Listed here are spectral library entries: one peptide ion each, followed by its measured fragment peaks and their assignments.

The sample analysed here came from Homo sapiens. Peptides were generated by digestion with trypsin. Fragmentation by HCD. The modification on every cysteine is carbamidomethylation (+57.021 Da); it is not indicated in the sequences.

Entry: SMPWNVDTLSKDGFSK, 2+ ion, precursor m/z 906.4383
[107.822]=5
[110.072]=8
[125.071]=29
[129.102]=29 [y1-H2O]
[130.086]=6 [y1-NH3]
[134.707]=6
[143.082]=23
[147.112]=8 [y1]
[159.091]=10 [Imm-W]
[189.613]=7
[191.085]=32 [a2]
[216.133]=7 [y2-H2O]
[219.080]=14 [b2]
[234.144]=13 [y2]
[256.145]=69 [internal-PW-CO]
[284.139]=78 [internal-PW]
[308.435]=5
[355.068]=7
[398.182]=83 [internal-PWN]
[438.233]=25 [y4]
[469.255]=12
[497.248]=9 [internal-PWNV]
[553.261]=27 [y5]
[612.275]=13 [internal-PWNVD]
[618.268]=6
[706.342]=8
[719.327]=8
[732.355]=7
[740.377]=7
[740.860]=8
[741.371]=7
[748.869]=11 [y13++]
[749.360]=7
[768.381]=35 [y7]
[788.888]=9 [y14-NH3++]
[793.385]=12
[794.378]=9
[797.399]=100 [y14++]
[810.149]=8
[821.357]=7
[851.831]=8
[852.339]=11
[864.408]=8
[881.462]=14 [y8]
[934.440]=12
[982.505]=27 [y9]
[1097.552]=72 [y10]
[1196.598]=31 [y11]
[1251.596]=7
[1293.626]=7 [y12-NH3]
[1310.658]=54 [y12]
[1311.633]=28
[1496.711]=8 [y13]
[1593.750]=10
[1861.664]=7
Est. probability: 99%

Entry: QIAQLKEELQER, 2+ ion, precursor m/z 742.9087
[129.066]=4
[129.103]=3
[169.134]=2
[175.119]=8 [y1]
[196.145]=9
[197.129]=9
[200.103]=10 [internal-AQ]
[214.155]=20 [a2]
[224.139]=5 [b2-H2O]
[225.123]=2 [b2-NH3]
[242.150]=8 [b2]
[242.186]=2 [internal-LK]
[268.166]=2
[295.177]=5 [b3-H2O]
[296.160]=7 [b3-NH3]
[304.162]=3 [y2]
[313.187]=14 [b3]
[330.214]=2
[341.182]=1
[396.223]=1
[423.235]=5 [b4-H2O]
[424.218]=8 [b4-NH3]
[432.220]=5 [y3]
[441.246]=6 [b4]
[466.248]=2 [y7++]
[509.310]=1
[522.788]=3 [y8++]
[536.320]=3 [b5-H2O]
[537.305]=4 [b5-NH3]
[545.305]=10 [y4]
[554.329]=2 [b5]
[577.813]=4 [y9-H2O++]
[578.309]=5 [y9-NH3++]
[586.816]=3 [y9++]
[622.337]=19 [y10++]
[674.348]=12 [y5]
[678.874]=4 [y11++]
[725.391]=8
[733.902]=52 [p-H2O++]
[734.397]=100 [p-NH3++]
[785.376]=2 [y6-H2O]
[794.443]=2 [b7-NH3]
[803.390]=27 [y6]
[811.470]=1 [b7]
[914.462]=2 [y7-NH3]
[923.489]=2 [b8-NH3]
[931.486]=37 [y7]
[940.510]=1 [b8]
[1027.533]=1
[1044.569]=22 [y8]
[1154.606]=1
[1155.600]=2 [y9-NH3]
[1172.626]=10 [y9]
[1226.638]=2 [y10-NH3]
[1243.667]=28 [y10]
Est. probability: 99%

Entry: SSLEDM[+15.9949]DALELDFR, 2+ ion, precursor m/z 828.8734
[114.212]=2
[120.081]=17 [Imm-F]
[129.102]=11
[130.065]=9
[130.087]=5
[131.729]=3
[133.086]=4
[136.076]=27
[147.113]=7
[158.092]=4 [y1-NH3]
[159.078]=3
[159.092]=23
[166.424]=3
[171.113]=9
[173.129]=4
[175.119]=28 [y1]
[177.063]=3
[183.150]=5
[199.108]=5
[215.139]=5 [internal-LE-CO]
[219.081]=10
[226.120]=7
[229.119]=4 [internal-LD]
[243.134]=10 [internal-LE]
[252.133]=5
[263.068]=4 [internal-DM[+15.9949]]
[270.145]=29 [b3-H2O]
[272.172]=18
[279.134]=7
[288.202]=7
[290.117]=7
[322.187]=100 [y2]
[358.164]=7
[400.280]=5
[437.214]=21 [y3]
[489.134]=8
[546.286]=6
[550.296]=25 [y4]
[575.318]=22
[586.537]=5
[605.850]=6
[613.313]=7
[643.191]=6
[659.374]=10
[670.822]=5
[679.340]=38 [y5]
[705.857]=6
[792.434]=36 [y6]
[793.425]=6
[801.331]=6 [b8-CH4SO]
[810.923]=10
[811.415]=16
[863.460]=25 [y7]
[931.966]=6
[940.456]=8
[978.488]=36 [y8]
[1121.459]=7
[1125.537]=7 [y9]
[1176.562]=11
[1240.572]=21
Est. probability: 99%

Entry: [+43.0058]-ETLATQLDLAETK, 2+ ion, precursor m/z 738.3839
[120.081]=14
[129.102]=19 [y1-H2O]
[130.086]=11 [y1-NH3]
[136.076]=29
[141.066]=16
[145.061]=14 [a1]
[147.113]=19 [y1]
[157.134]=17 [internal-LA-CO]
[173.056]=55 [b1]
[173.129]=11
[175.119]=20
[185.128]=31 [internal-LA]
[187.144]=28 [internal-TL-CO]
[201.123]=12
[204.135]=21
[212.104]=11 [internal-TQ-H2O]
[213.087]=12
[215.139]=16 [internal-TL]
[217.134]=11
[221.129]=10
[230.114]=16 [internal-TQ]
[245.129]=13
[247.112]=13
[248.161]=33 [y2]
[249.107]=17
[249.123]=10
[256.093]=68 [b2-H2O]
[258.145]=11
[274.104]=100 [b2]
[284.198]=10
[286.177]=14 [internal-TLA]
[288.135]=33
[297.127]=35
[298.178]=11
[308.162]=10
[311.172]=15
[341.182]=28
[351.204]=13
[359.192]=35 [a3]
[369.177]=56 [b3-H2O]
[377.205]=12 [y3]
[387.187]=50 [b3]
[430.231]=10 [y4-H2O]
[442.269]=10
[448.240]=16 [y4]
[448.262]=27
[449.259]=86
[450.262]=94
[458.224]=27 [b4]
[475.173]=14
[481.316]=14
[536.258]=11
[543.320]=12 [y5-H2O]
[559.275]=9 [b5]
[561.323]=29 [y5]
[597.334]=14
[624.339]=9
[676.350]=25 [y6]
[694.382]=67
[789.436]=35 [y7]
[1000.541]=15 [y9-H2O]
[1018.540]=44 [y9]
[1071.580]=10
[1089.582]=44 [y10]
Est. probability: 99%

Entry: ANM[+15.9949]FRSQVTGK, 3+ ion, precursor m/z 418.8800
[129.102]=51 [y1-H2O]
[130.086]=18 [y1-NH3]
[141.066]=30
[147.112]=44 [y1]
[158.092]=19 [a2]
[169.061]=32 [b2-NH3]
[173.092]=10
[186.087]=40 [b2]
[186.124]=13 [y2-H2O]
[204.134]=76 [y2]
[262.087]=11 [internal-NM[+15.9949]]
[278.140]=10
[302.814]=6
[305.182]=67 [y3]
[316.099]=12 [b3-NH3]
[333.127]=6 [b3]
[337.328]=8
[340.889]=11
[354.190]=8
[356.846]=13
[358.866]=10
[362.515]=48
[368.197]=19
[373.872]=16
[376.679]=7
[385.872]=11
[386.200]=16 [internal-QVTG]
[388.225]=30 [y7++]
[391.870]=92
[397.884]=14
[404.251]=28 [y4]
[410.252]=12
[410.739]=12
[461.757]=83 [y8++]
[487.062]=6
[494.772]=15
[501.685]=10
[503.276]=31 [y9-CH4SO++]
[523.263]=13
[526.771]=6 [y9-NH3++]
[530.809]=14
[531.300]=6
[535.275]=80 [y9++]
[543.282]=7
[544.508]=6
[546.792]=10
[551.785]=36
[560.298]=65 [y10-CH4SO++]
[565.792]=17
[575.281]=12
[583.782]=34 [y10-NH3++]
[584.296]=19
[592.297]=100 [y10++]
[597.795]=19
[619.350]=10
[627.402]=9
[666.314]=10
[787.429]=6
[834.387]=10
[851.430]=9
[882.364]=6
[922.514]=6 [y8]
[942.726]=6
[1065.059]=6
Est. probability: 99%